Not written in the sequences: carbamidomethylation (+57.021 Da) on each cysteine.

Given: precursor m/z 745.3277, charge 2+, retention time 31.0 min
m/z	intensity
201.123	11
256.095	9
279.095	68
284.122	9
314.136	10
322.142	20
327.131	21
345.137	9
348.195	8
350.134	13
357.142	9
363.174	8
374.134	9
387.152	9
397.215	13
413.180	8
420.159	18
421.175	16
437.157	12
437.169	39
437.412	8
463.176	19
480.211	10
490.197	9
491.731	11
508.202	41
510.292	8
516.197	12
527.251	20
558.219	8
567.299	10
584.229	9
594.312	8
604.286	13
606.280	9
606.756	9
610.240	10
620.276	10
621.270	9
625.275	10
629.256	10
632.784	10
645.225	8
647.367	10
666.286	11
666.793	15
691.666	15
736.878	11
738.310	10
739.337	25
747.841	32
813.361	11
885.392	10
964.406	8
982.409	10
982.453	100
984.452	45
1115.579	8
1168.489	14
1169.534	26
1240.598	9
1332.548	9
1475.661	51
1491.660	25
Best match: SAYDAPFPDESYK
Probability correct: 0.99
PTMs: none; Chemical formula: C68H92N14O24; Matched intensity: 32%; Source protein: Haloalkane dehalogenase (dhmA, B8H3S9); Residues: 193-205; Protein's organism: Caulobacter vibrioides; Neutral mass: 1488.641 Da; Stretches of unproven order: S1-A2, F7-D9, S11-K13
Peak labels:
201.123	11	unknown
256.095	9	unknown
279.095	68	unknown
284.122	9	unknown
314.136	10	unknown
322.142	20	b3
327.131	21	unknown
345.137	9	unknown
348.195	8	unknown
350.134	13	int. AYD
357.142	9	unknown
363.174	8	unknown
374.134	9	unknown
387.152	9	unknown
397.215	13	y3
413.180	8	unknown
420.159	18	unknown
421.175	16	int. AYDA
437.157	12	unknown
437.169	39	b4
437.412	8	unknown
463.176	19	unknown
480.211	10	a5
490.197	9	b5-H2O
491.731	11	y8^2
508.202	41	b5
510.292	8	unknown
516.197	12	unknown
527.251	20	y9^2
558.219	8	unknown
567.299	10	unknown
584.229	9	unknown
594.312	8	unknown
604.286	13	unknown
606.280	9	unknown
606.756	9	unknown
610.240	10	unknown
620.276	10	unknown
621.270	9	unknown
625.275	10	unknown
629.256	10	unknown
632.784	10	unknown
645.225	8	unknown
647.367	10	unknown
666.286	11	y11^2
666.793	15	y11^2 13C
691.666	15	unknown
736.878	11	unknown
738.310	10	unknown
739.337	25	unknown
747.841	32	unknown
813.361	11	unknown
885.392	10	y7
964.406	8	b9
982.409	10	unknown
982.453	100	y8
984.452	45	unknown
1115.579	8	unknown
1168.489	14	unknown
1169.534	26	unknown
1240.598	9	unknown
1332.548	9	unknown
1475.661	51	unknown
1491.660	25	unknown

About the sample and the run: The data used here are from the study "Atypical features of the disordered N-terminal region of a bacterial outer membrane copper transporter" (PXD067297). Origin (species): Caulobacter vibrioides NA1000. Recorded for this sample: strain: NA1000; medium: PYE. Cleaved with trypsin. The experiment used timsTOF Pro as its mass spectrometer.